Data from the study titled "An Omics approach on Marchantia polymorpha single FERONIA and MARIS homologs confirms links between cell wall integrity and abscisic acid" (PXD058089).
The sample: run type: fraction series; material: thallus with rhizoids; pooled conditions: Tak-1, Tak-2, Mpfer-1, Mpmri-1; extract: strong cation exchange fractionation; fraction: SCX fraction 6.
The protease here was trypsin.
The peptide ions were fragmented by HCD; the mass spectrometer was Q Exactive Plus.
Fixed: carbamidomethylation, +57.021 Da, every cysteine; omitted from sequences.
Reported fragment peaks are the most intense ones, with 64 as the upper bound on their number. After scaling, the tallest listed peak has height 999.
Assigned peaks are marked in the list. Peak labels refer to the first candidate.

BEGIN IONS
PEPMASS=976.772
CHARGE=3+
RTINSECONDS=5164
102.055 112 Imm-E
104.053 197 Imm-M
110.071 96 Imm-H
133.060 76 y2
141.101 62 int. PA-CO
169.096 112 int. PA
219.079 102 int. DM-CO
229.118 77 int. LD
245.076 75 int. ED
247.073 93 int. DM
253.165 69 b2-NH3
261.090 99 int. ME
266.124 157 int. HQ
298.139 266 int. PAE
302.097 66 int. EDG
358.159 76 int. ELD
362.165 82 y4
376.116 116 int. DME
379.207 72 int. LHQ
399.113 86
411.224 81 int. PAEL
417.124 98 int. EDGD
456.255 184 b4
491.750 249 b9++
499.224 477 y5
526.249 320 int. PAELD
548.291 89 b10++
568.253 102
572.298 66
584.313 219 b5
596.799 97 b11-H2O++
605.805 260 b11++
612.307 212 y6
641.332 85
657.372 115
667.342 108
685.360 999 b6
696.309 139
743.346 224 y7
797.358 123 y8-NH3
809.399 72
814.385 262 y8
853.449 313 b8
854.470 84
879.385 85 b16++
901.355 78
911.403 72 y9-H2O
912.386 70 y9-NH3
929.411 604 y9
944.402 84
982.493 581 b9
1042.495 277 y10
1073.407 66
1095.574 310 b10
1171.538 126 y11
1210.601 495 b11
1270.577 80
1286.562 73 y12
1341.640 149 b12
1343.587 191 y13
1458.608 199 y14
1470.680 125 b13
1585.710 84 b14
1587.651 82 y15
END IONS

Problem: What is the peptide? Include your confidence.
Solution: {"LRADQTPAELDMEDGDEIDAMLHQTGG": "99%"}

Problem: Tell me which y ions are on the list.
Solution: y2, y4, y5, y6, y7, y8, y9, y10, y11, y12, y13, y14 and y15.

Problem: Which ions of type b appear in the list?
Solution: b4, b5, b6, b8, b9, b10, b11, b12, b13, b14 and b16.

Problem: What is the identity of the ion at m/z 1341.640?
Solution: The identity of the m/z 1341.640 peak is b12: the first 12 residues (LRADQTPAELDM), charge 1+.